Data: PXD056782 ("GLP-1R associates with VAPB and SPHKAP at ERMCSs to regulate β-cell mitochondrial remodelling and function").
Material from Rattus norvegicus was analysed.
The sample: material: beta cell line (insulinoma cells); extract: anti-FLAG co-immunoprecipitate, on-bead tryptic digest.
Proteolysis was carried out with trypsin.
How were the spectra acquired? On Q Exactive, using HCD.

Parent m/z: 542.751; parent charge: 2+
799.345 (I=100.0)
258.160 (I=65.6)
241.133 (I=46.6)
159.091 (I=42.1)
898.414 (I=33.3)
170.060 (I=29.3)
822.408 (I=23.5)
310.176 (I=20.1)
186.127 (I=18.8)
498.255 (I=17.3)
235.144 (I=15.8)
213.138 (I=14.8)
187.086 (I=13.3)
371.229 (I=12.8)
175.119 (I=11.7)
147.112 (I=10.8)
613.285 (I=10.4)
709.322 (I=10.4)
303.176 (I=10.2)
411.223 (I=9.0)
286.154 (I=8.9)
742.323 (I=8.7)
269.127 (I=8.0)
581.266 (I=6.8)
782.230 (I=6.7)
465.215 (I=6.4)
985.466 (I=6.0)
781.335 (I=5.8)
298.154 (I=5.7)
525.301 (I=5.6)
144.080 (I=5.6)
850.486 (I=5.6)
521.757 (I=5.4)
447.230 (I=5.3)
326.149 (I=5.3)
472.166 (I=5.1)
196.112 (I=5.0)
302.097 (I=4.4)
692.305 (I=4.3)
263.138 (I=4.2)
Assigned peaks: 147.112 y1, 310.176 y2, 411.223 y3, 498.255 y4, 613.285 y5, 742.323 y6, 799.345 y7, 898.414 y8, 286.154 b2, 781.335 y7-H2O, 258.160 a2, 302.097 int GED, 159.091 immonium W
Peptide matches:
- WVGEDSTYK (confidence 99%)
Molecular formula: C49H69N11O17; Calculated monoisotopic mass: 1083.4873 Da; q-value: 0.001; Cleavage: one end was not made by the enzyme